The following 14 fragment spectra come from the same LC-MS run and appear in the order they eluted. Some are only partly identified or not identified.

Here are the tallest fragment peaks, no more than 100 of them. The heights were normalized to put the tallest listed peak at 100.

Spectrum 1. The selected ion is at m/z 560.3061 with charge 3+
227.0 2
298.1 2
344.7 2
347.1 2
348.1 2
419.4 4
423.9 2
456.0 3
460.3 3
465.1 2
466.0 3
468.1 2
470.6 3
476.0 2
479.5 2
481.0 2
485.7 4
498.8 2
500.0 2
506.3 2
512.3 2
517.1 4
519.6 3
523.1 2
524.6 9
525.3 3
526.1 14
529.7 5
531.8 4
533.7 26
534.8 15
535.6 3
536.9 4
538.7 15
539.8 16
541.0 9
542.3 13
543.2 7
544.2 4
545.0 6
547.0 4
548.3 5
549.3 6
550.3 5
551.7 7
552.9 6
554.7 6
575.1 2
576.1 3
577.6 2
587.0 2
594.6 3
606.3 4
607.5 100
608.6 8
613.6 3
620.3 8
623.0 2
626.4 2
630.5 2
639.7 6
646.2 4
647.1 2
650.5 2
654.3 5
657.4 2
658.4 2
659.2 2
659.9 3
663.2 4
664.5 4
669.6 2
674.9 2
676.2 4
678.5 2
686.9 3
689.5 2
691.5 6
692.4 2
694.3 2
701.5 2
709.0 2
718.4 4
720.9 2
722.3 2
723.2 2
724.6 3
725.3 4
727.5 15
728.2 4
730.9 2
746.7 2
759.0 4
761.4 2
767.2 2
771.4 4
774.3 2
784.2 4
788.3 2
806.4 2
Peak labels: nothing assigned
Proposed peptide: unassigned
Neutral mass: 1677.896 Da

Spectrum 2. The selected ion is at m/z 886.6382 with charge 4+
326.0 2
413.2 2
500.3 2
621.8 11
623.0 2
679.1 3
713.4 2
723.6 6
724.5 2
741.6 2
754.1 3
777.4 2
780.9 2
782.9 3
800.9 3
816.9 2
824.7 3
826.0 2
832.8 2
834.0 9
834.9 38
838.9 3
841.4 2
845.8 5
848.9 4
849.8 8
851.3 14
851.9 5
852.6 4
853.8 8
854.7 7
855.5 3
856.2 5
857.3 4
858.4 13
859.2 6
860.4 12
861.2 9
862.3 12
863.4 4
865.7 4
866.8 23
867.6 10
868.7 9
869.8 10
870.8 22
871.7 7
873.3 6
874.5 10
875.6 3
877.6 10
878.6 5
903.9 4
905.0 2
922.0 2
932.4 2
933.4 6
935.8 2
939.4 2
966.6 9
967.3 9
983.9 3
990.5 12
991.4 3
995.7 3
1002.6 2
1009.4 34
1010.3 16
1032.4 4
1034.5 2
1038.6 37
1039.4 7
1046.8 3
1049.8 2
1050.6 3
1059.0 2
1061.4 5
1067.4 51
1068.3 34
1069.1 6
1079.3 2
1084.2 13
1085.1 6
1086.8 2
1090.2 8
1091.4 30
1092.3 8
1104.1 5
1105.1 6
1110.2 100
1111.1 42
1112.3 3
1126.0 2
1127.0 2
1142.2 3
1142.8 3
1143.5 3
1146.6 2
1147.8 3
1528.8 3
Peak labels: 621.8 y(10)²⁺; 967.3 y(15)²⁺; 966.6 y(24)³⁺; 990.5 y(25)³⁺ +A; 1009.4 y(26)³⁺ +G; 1038.6 y(27)³⁺ +S; 1110.2 y(30)³⁺ +GAS; 1090.2 b(30)³⁺; 413.2 b(5)-H2O; 869.8 b(18)-H2O²⁺; 1067.4 y(17)²⁺ or y(28)³⁺
Proposed peptide: NTGASSGATSEESTEAEFC[Carbamidomethyl]RIDKPLC[Carbamidomethyl]HSEDEK selected as M+1 0.99
Bond coverage: 8 of 31
Neutral mass: 3542.524 Da (M+1 peak)

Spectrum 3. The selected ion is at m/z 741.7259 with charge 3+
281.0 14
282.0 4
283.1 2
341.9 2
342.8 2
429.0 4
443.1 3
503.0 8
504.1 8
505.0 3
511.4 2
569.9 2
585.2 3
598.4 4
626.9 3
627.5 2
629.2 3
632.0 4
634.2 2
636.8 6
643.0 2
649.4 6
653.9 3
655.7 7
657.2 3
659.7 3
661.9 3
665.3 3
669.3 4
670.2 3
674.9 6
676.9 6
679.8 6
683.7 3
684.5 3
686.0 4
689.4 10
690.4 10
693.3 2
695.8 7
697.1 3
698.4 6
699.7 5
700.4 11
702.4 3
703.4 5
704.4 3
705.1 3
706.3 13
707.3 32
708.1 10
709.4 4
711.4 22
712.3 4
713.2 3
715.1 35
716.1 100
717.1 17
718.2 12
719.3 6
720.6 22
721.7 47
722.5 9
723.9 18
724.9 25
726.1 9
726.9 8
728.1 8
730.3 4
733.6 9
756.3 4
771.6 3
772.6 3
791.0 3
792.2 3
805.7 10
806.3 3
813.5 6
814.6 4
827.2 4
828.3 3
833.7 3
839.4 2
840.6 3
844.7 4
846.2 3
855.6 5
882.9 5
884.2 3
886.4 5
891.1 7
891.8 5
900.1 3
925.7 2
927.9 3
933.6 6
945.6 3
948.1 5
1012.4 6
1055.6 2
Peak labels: 756.3 y(7); 706.3 y(13)²⁺; 700.4 b(6); 813.5 b(7) +L
Proposed peptide: LSEIAE[Carbamidomethyl]LKDQLVAGEHSQAK 0.20; or LSEIAELKD[Carbamidomethyl]QLVAGEHSQAK 0.05; or LSEIAELKDQLVAGEH[Carbamidomethyl]SQAK 0.05; or something unlisted 0.70
Neutral mass: 2222.156 Da

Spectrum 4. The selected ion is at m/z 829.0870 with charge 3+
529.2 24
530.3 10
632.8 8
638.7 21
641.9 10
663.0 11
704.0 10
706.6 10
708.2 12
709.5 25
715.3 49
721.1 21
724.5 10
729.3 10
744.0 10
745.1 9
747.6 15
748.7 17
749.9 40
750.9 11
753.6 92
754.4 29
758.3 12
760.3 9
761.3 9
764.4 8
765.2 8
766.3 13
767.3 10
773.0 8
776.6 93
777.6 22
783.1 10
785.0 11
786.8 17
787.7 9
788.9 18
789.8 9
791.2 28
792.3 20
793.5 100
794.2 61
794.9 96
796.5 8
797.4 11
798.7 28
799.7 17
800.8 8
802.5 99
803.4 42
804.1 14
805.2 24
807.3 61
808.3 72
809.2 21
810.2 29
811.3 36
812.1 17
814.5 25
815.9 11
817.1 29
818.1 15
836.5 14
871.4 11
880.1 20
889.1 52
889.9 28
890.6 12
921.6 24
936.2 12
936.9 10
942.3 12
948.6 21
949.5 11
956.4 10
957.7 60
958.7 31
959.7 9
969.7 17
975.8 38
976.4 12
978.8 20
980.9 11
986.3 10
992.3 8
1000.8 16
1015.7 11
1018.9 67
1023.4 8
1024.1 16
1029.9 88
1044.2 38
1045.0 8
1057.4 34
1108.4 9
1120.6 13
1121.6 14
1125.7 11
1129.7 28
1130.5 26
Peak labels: 529.2 y(5); 641.9 y(12)²⁺; 749.9 y(14)²⁺ +SE; 807.3 y(15)²⁺ +D; 889.1 y(16)²⁺ +Y; 957.7 y(17)²⁺ +H; 1129.7 y(20)²⁺ +DND; 753.6 y(20)³⁺; 708.2 b(6); 871.4 b(7) +Y; 986.3 b(8) +D; 706.6 y(13)²⁺ or b(12)-H2O²⁺; 715.3 b(12)²⁺ or y(19)³⁺; 530.3 y(5) isotope
Proposed peptide: LIDNDHYDSENIAAIRDGLLAR selected as M+1 0.90
Bond coverage: 7 of 21
Neutral mass: 2484.239 Da (M+1 peak)

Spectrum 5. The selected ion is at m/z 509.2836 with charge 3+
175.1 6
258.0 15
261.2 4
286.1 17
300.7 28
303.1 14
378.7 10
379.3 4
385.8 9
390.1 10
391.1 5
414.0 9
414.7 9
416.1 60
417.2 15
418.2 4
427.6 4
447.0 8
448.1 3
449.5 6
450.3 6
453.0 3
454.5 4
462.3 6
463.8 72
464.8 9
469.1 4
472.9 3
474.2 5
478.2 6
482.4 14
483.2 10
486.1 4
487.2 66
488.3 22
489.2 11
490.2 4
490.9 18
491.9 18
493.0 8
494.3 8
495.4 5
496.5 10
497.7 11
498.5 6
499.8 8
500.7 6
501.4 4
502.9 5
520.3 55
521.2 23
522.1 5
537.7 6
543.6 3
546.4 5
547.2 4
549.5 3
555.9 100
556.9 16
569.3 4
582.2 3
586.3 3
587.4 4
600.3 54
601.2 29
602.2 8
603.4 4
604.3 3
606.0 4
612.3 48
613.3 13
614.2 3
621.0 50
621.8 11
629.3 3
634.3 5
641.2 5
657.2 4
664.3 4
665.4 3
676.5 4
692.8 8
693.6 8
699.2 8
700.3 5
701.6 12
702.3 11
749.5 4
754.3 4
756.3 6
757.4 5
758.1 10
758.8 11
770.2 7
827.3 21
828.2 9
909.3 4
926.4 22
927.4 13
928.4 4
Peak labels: 175.1 y(1) +R; 303.1 y(2) +Q; 416.1 y(3) +I; 487.2 y(4) +A; 600.3 y(5) +I; 300.7 y(5)²⁺; 756.3 y(7) +GV; 378.7 y(7)²⁺; 621.0 y(11)²⁺; 286.1 b(3) +DLG; 699.2 b(6) +QD[Carbamidomethyl]L; 770.2 b(7) +A; 385.8 b(7)²⁺; 827.3 b(8) +G; 926.4 b(9) +V; 463.8 b(9)²⁺; 520.3 b(10)²⁺ +I; 555.9 b(11)²⁺ +A; 612.3 b(12)²⁺ +I; 258.0 a(3); 417.2 y(3) isotope; 488.3 y(4) isotope; 601.2 y(5) isotope; 828.2 b(8) isotope; 927.4 b(9) isotope
Proposed peptide: DLGQD[Carbamidomethyl]LAGVIAIQR 0.30; or D[Carbamidomethyl]LGQDLAGVIAIQR 0.30; or [Carbamidomethyl]-DLGQDLAGVIAIQR 0.10; or something unlisted 0.30
Neutral mass: 1524.829 Da

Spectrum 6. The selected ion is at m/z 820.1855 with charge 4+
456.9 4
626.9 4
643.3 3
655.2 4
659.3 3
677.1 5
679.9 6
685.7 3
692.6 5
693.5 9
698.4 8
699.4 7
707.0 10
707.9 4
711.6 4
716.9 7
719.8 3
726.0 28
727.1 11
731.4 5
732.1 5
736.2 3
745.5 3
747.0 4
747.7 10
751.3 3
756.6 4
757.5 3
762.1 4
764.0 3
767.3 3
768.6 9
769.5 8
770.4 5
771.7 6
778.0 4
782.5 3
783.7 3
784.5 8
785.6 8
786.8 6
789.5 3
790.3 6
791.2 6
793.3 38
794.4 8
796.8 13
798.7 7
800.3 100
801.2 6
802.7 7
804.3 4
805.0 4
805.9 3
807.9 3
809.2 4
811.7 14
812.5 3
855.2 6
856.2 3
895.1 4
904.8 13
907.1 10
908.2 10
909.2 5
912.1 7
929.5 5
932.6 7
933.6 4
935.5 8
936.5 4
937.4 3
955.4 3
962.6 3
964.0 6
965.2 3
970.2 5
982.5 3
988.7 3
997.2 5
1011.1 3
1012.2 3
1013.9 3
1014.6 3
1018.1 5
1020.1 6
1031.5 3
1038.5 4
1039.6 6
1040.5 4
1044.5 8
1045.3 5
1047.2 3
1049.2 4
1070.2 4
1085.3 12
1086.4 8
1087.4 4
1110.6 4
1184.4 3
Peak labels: 1085.3 y(9); 768.6 b(6); 904.8 b(16)²⁺; 1044.5 b(28)³⁺; 1086.4 y(9) isotope
Proposed peptide: [Carbamidomethyl]-KNIILEEGKEILVGDVGQTVDDPYTTFVK 0.55; or KNIILEE[Carbamidomethyl]GKEILVGDVGQTVDDPYTTFVK 0.10; or something unlisted 0.35
Neutral mass: 3276.713 Da

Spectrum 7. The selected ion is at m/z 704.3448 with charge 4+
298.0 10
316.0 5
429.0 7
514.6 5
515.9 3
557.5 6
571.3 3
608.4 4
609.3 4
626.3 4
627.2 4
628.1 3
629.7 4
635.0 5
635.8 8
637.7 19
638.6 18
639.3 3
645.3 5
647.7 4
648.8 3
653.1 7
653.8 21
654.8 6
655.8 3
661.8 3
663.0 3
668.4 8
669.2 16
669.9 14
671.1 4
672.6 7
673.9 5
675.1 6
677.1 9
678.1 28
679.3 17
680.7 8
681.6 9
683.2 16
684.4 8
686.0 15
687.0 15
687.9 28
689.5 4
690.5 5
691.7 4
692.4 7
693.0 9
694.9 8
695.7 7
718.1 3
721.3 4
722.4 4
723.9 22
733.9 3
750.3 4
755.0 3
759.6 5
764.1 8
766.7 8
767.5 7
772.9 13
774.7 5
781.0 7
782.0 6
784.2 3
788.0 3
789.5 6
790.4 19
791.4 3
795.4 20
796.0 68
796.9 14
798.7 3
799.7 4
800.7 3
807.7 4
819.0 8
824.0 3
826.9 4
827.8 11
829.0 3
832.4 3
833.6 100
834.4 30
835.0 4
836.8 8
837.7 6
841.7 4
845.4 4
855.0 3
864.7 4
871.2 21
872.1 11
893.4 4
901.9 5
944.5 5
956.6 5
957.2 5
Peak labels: 750.3 y(6); 772.9 y(13)²⁺; 723.9 y(18)³⁺; 796.0 y(20)³⁺ +SE; 833.6 y(21)³⁺ +I; 871.2 y(22)³⁺ +I; 645.3 b(6)
Proposed peptide: DSIISEINRLQQEATEHVTESEER selected as M+1 0.98
Bond coverage: 6 of 23
Neutral mass: 2813.350 Da (M+1 peak)

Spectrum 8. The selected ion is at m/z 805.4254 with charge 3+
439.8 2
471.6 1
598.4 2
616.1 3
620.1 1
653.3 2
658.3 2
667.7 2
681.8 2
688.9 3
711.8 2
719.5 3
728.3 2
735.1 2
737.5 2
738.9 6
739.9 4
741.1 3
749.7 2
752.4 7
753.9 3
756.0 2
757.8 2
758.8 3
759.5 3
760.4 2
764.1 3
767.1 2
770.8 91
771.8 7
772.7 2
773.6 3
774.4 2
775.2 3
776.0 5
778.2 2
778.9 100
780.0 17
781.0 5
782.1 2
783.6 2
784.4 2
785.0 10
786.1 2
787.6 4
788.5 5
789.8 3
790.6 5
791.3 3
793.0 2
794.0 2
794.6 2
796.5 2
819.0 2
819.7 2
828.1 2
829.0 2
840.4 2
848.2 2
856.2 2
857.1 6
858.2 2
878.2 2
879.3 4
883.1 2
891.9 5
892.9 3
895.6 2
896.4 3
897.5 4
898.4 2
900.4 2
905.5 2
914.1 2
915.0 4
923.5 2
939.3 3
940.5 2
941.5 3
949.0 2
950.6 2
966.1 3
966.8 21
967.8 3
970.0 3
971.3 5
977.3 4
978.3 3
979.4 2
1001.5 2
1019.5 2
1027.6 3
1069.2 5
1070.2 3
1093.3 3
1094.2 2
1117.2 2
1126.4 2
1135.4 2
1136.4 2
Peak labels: 759.5 y(7); 760.4 y(7) isotope
Proposed peptide: [Carbamidomethyl]-RYNEDLELEDAIHTAILTLK 0.35; or something unlisted 0.65
Neutral mass: 2413.254 Da

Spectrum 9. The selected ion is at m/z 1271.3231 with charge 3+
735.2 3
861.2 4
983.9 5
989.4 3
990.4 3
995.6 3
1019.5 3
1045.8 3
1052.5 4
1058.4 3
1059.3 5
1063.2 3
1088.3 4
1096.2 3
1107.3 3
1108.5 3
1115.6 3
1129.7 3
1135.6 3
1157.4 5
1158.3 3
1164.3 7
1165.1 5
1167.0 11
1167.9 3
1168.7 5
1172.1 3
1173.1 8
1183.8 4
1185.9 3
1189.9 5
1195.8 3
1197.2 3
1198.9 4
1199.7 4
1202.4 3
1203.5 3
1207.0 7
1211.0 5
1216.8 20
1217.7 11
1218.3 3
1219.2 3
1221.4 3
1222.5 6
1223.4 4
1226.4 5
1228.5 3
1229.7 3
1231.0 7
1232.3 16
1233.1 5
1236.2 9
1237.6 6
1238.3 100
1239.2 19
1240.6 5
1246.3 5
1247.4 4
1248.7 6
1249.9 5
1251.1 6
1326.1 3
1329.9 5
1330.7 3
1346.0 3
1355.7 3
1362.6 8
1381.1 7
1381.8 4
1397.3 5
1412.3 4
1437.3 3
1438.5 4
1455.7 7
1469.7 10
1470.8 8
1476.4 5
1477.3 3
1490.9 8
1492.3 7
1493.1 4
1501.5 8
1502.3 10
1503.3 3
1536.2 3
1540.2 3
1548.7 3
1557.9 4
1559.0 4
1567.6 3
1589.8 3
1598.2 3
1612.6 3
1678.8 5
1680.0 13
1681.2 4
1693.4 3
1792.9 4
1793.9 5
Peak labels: 989.4 y(9); 1216.8 y(12) +GAV; 1167.0 y(21)²⁺; 1501.5 y(27)²⁺; 1680.0 y(30)²⁺ +DQI; 1217.7 y(12) isotope
Proposed peptide: IIGAVDQIQLTQAQLEERQ[Deamidated]AEMEGAVQSIQGELSK 0.25; or IIGAVDQIQLTQAQLEERQAEMEGAVQSIQGELSK selected as M+1 0.25; or IIGAVDQ[Deamidated]IQLTQAQLEERQAEMEGAVQSIQGELSK 0.15; or IIGAVDQIQLTQAQ[Deamidated]LEERQAEMEGAVQSIQGELSK 0.10; or something unlisted 0.25
Neutral mass: 3810.947 Da

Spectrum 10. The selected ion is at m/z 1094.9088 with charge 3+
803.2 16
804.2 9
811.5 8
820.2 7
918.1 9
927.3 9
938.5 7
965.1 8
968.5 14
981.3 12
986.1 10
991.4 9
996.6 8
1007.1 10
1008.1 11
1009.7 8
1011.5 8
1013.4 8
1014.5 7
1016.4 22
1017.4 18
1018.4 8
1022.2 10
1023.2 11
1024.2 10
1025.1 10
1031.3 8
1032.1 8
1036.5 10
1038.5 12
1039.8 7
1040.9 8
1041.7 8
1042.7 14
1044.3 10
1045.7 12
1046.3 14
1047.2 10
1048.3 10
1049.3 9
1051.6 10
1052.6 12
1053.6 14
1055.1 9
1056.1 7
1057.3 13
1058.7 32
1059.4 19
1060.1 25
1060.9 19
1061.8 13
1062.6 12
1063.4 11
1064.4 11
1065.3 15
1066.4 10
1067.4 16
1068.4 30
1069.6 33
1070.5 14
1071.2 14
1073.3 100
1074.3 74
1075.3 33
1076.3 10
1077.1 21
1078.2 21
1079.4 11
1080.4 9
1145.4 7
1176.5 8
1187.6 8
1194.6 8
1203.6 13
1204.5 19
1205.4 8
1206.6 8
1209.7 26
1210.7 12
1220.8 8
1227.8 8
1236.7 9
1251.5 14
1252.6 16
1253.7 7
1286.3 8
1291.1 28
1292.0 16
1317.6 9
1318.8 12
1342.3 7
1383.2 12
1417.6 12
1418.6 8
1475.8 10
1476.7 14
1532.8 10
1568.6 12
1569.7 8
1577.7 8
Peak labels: 803.2 y(7); 1203.6 y(10) +WVD; 1417.6 y(12) +TL; 1073.3 y(19)²⁺; 1251.5 b(11); 1475.8 b(26)²⁺; 1532.8 b(27)²⁺ +N; 804.2 y(7) isotope; 1418.6 y(12) isotope
Proposed peptide: IRVENPNSLLDQSTALLTLWVDREGENAK selected as M+1 0.85; or something unlisted 0.15
Bond coverage: 7 of 28
Neutral mass: 3281.705 Da (M+1 peak)

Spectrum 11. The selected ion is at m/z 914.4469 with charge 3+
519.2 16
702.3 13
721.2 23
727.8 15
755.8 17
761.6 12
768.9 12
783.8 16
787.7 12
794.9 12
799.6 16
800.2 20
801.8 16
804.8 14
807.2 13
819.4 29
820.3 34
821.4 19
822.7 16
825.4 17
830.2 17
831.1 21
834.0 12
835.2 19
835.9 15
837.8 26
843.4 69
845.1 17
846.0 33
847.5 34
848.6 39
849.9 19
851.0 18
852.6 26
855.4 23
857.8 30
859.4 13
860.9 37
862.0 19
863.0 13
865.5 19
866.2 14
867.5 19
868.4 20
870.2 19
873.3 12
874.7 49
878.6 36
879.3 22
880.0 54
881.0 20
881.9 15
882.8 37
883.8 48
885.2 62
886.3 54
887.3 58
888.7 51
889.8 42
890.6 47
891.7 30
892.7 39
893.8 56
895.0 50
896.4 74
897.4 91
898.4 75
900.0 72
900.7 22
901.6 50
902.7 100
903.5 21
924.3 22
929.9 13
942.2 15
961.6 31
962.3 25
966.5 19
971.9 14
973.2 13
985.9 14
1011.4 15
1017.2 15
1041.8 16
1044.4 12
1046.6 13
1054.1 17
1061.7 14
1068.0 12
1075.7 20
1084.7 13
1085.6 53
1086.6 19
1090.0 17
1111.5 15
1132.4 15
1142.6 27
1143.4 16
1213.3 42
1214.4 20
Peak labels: nothing assigned
Proposed peptide: none found
Neutral mass: 2740.319 Da

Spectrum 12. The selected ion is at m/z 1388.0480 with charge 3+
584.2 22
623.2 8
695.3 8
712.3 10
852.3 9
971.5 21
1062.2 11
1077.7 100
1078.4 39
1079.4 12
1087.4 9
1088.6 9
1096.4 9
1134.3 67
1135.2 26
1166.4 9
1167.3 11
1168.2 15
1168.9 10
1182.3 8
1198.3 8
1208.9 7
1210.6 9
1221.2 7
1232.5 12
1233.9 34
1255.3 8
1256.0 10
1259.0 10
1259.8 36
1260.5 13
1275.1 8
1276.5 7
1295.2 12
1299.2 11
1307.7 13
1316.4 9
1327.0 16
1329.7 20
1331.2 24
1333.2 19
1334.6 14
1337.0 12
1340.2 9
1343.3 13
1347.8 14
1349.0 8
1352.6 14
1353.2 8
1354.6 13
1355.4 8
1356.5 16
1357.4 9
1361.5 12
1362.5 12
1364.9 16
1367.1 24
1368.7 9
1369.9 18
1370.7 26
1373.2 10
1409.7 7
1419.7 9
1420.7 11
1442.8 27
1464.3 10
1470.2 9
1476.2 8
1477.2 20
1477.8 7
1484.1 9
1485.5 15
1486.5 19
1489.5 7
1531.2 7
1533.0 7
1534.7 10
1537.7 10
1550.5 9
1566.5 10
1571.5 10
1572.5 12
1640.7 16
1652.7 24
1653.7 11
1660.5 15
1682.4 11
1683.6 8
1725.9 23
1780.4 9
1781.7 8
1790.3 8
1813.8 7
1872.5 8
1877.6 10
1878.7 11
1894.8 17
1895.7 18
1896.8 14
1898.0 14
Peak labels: 584.2 y(5); 712.3 y(6) +Q; 1077.7 y(19)²⁺; 1134.3 y(20)²⁺ +L; 1198.3 y(21)²⁺ +Q; 1233.9 y(22)²⁺ +A; 1477.2 y(26)²⁺; 1640.7 y(29)²⁺ +DVL; 1373.2 b(25)²⁺; 1420.7 b(13)-NH3; 1409.7 a(13); 1419.7 y(25)²⁺ or b(13)-H2O; 1894.8 b(34)²⁺ or b(17)
Proposed peptide: DVLVTQLLDVLNNEEAQLPDPAIEDQGQEYVQPILNK selected as M+1 0.45; or DVLVTQLLDVLN[Deamidated]NEEAQLPDPAIEDQGQEYVQPILNK 0.35; or DVLVTQLLDVLNN[Deamidated]EEAQLPDPAIEDQGQEYVQPILNK 0.10; or something unlisted 0.10
Neutral mass: 4161.122 Da (M+1 peak)

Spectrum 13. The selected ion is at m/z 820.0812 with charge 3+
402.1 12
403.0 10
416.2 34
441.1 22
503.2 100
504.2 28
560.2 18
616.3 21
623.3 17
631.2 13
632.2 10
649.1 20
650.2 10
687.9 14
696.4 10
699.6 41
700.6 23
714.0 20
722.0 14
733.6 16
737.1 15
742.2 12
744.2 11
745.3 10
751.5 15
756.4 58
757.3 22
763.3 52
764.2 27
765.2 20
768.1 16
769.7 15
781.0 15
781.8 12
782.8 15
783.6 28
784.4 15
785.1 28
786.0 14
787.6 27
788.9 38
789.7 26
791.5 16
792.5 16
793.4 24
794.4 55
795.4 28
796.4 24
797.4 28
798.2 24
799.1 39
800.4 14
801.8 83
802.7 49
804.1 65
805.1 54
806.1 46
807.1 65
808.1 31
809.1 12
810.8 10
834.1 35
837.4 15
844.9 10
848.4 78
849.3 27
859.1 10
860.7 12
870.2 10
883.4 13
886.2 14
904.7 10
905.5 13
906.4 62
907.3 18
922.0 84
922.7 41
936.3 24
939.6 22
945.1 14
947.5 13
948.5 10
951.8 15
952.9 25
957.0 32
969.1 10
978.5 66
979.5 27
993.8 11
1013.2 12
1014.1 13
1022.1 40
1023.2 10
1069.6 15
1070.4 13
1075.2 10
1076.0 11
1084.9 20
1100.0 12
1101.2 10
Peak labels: 416.2 y(3) +LQR; 503.2 y(4) +S; 616.3 y(5) +L; 763.3 y(6) +F; 834.1 y(7) +A; 947.5 y(8) +L; 1084.9 y(20)²⁺; 699.6 b(13)²⁺; 756.4 b(14)²⁺ +I; 848.4 b(16)²⁺ +LA; 922.0 b(17)²⁺ +F; 978.5 b(18)²⁺ +L; 1022.1 b(19)²⁺ +S; 504.2 y(4) isotope; 764.2 y(6) isotope
Proposed peptide: [Carbamidomethyl]-TMADSSYASEVQAILAFLSLQR 0.35; or something unlisted 0.65
Neutral mass: 2457.222 Da

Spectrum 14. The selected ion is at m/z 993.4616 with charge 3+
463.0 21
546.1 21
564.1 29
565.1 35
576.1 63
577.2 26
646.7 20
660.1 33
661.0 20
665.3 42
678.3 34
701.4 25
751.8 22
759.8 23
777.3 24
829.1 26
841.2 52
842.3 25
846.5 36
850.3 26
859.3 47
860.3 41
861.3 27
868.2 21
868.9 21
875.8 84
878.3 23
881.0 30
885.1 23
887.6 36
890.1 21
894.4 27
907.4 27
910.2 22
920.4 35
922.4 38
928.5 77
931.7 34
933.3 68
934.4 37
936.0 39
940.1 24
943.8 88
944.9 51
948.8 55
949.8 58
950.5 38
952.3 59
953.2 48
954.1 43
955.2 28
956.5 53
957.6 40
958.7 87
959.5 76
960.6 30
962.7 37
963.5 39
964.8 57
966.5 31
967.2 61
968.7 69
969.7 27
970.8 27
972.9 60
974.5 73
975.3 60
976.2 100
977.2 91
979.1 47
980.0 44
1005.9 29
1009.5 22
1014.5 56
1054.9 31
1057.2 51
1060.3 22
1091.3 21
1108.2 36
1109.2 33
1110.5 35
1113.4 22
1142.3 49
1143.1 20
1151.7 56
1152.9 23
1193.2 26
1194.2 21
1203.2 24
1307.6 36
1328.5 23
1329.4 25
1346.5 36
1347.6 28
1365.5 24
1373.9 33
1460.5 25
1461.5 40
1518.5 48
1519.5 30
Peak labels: nothing assigned
Proposed peptide: no reliable match
Neutral mass: 2977.363 Da

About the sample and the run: enzyme=trypsin. Fragmentation | CID. Fragment tolerance: 0.5 m/z.